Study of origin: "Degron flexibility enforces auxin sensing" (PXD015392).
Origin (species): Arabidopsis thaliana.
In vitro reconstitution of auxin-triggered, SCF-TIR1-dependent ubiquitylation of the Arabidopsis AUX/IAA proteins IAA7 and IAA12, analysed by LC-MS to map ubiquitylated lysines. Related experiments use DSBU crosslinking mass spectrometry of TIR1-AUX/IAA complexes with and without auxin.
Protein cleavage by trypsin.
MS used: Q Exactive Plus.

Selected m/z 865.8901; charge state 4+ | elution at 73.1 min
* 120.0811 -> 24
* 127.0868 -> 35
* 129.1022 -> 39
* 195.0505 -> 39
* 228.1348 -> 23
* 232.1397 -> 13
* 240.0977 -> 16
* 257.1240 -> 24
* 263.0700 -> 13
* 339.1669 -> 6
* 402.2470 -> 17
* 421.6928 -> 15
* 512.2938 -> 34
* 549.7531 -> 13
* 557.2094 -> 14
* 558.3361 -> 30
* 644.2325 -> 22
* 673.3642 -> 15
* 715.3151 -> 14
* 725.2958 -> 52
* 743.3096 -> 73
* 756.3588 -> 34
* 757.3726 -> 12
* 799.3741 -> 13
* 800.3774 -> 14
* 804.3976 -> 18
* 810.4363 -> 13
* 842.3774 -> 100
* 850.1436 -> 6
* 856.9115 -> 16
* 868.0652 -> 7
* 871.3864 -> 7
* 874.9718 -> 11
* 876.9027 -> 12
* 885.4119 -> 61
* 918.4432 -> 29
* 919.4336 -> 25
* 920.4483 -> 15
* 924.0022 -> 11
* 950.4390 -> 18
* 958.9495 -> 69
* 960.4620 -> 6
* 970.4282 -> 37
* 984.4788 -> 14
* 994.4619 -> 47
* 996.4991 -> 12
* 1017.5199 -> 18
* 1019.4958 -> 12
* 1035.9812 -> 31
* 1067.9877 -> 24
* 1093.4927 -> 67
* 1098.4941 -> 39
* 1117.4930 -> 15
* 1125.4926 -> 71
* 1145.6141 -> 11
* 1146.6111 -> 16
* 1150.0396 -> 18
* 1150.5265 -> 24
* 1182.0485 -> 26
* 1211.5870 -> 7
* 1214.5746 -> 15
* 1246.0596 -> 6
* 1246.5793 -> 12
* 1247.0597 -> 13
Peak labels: 512.2938: y4, 756.3588: y6 +ED, 871.3864: y7 +D, 984.4788: y8 +I, 856.9115: y14++, 885.4119: y15++ +G, 958.9495: y16++ +F, 994.4619: y17++ +A, 1067.9877: y18++ +M[+15.9949], 1125.4926: y19++ +D, 1182.0485: y20++ +I, 1246.0596: y21++ +Q, 557.2094: b5, 644.2325: b6 +S, 743.3096: b7 +V, 842.3774: b8 +V, 421.6928: b8++, 970.4282: b9 +Q, 1098.4941: b10 +Q, 549.7531: b10++, 1211.5870: b11 +I, 876.9027: y15-NH3++, 950.4390: y16-NH3++, 1035.9812: y18-CH4SO++, 1093.4927: y19-CH4SO++, 1150.0396: y20-CH4SO++, 725.2958: b7-H2O, 715.3151: a7, 228.1348: internal VQ, 257.1240: internal QQ, 263.0700: internal DM[+15.9949], 120.0811: imm. F
Best candidate: [+43.0058]-GFHGDSVVQQIDM[+15.9949]AFGNSNRQEIDEDLHSR
Conf.: 50%
Alternative assignments: something else - 50%
Precursor neutral mass: 3459.531 Da